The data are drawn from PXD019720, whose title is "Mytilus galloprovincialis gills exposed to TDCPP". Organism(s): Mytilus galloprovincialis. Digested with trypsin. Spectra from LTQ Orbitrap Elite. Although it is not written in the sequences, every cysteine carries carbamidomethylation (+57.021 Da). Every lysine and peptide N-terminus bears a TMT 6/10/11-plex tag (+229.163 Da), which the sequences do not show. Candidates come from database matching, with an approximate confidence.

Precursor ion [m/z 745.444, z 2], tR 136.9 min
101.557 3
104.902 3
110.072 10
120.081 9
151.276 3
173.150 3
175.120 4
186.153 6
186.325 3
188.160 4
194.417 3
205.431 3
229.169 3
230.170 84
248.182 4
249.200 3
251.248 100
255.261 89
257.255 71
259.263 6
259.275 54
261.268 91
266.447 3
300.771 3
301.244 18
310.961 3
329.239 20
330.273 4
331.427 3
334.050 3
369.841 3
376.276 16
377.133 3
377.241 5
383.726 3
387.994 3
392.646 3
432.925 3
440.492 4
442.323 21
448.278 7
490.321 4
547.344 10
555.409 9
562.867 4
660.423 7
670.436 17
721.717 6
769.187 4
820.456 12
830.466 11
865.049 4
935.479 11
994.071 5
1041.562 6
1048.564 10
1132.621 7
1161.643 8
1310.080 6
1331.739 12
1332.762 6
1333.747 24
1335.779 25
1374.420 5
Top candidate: VLIDCLGNK (near certain)
Mods: only the fixed ones; Molecular formula: C60[13C]8H118N14[15N]2O18S; Theoretical neutral mass: 1488.8740 Da; Cleavages seen: 8 of 8; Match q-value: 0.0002; Observed mass: 1488.873 Da; Residues the ladder does not order: none
Ions assigned: 230.170 -> whole tag, 301.244 -> a1, 329.239 -> b1, 376.276 -> y1, 442.323 -> b2, 490.321 -> y2, 547.344 -> y3, 555.409 -> b3, 660.423 -> y4, 670.436 -> b4, 820.456 -> y5, 830.466 -> b5, 935.479 -> y6, 1048.564 -> y7, 1161.643 -> y8